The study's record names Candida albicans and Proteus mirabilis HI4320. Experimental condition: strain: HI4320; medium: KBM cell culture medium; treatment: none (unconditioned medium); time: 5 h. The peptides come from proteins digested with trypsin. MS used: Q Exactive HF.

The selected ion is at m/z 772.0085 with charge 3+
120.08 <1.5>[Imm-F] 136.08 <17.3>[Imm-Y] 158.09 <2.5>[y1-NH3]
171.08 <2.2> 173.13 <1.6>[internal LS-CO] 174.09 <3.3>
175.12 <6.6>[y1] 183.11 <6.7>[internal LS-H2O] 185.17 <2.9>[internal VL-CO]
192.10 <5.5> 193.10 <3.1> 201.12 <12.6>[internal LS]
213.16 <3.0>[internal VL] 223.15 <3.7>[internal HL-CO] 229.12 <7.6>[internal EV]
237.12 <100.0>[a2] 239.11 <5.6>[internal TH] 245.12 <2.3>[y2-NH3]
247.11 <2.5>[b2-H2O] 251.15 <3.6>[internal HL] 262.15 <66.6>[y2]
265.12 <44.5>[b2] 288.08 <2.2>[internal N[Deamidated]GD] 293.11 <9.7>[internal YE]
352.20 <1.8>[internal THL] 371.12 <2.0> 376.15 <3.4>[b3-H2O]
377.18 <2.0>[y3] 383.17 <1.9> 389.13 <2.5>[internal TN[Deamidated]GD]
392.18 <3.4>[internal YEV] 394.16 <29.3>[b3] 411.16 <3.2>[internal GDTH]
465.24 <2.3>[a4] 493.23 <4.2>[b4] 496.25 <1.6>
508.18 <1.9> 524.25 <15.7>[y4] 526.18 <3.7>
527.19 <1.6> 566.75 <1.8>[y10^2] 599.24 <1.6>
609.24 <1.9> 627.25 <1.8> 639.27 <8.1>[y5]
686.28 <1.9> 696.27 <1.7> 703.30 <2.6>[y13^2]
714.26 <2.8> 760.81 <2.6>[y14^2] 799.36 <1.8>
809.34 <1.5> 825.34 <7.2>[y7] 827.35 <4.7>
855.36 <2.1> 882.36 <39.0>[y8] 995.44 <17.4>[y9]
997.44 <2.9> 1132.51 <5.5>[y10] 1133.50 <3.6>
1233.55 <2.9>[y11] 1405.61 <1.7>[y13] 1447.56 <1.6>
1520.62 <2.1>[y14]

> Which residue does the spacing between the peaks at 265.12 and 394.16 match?
Between the peaks lies a gap of 129.04, matching glutamate (E), for which the residue mass is 129.04.

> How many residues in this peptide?
21 residues.

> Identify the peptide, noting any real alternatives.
{"TYEVLSTN[Deamidated]GDTHLGGEDFDSR": "99%"}

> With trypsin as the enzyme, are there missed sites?
No missed sites.

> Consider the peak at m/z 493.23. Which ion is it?
Peak m/z 493.23 -> b4: the first 4 residues (TYEV), charge 1+.

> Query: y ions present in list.
y1, y2, y3, y4, y5, y7, y8, y9, y10, y11, y13 and y14.